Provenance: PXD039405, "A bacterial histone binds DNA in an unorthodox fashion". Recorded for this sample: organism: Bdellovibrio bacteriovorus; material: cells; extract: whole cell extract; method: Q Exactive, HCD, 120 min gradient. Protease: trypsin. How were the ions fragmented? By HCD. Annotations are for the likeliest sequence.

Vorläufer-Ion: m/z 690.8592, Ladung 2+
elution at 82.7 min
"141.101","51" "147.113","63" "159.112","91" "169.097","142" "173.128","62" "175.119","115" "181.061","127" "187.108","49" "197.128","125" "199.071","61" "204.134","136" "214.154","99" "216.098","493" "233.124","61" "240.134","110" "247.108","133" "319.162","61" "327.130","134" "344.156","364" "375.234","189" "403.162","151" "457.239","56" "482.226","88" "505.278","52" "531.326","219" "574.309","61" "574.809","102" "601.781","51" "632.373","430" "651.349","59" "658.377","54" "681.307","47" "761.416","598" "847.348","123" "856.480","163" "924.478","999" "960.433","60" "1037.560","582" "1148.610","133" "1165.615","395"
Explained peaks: 175.119 y1 | 375.234 y3 | 531.326 y5 | 632.373 y6 | 761.416 y7 | 924.478 y8 | 1037.560 y9 | 1165.615 y10 | 216.098 b2 | 344.156 b3 | 457.239 b4 | 574.309 y10-H2O(2+) | 199.071 b2-NH3 | 327.130 b3-NH3 | 159.112 internal VS-CO | 169.097 internal VS-H2O | 187.108 internal VS
Leading candidate: SQQLYETGVSLR (confidence 99%)
Modifications: none | Chemical formula: C59H97N17O21 | Precursor error: -0.5 ppm | Share of listed intensity explained: 70% | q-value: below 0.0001 | From protein: Tetratricopeptide repeat protein (B9G79_18020, A0A1Z3NCX8) | Residues: 88-99 | Observed mass: 1379.704 Da
Probable co-eluting peptide: QYQLDSYYDGK (2+), giving 147.113 y1 | 204.134 y2 | 319.162 y3 | 482.226 y4 | 847.348 y7 | 960.433 y8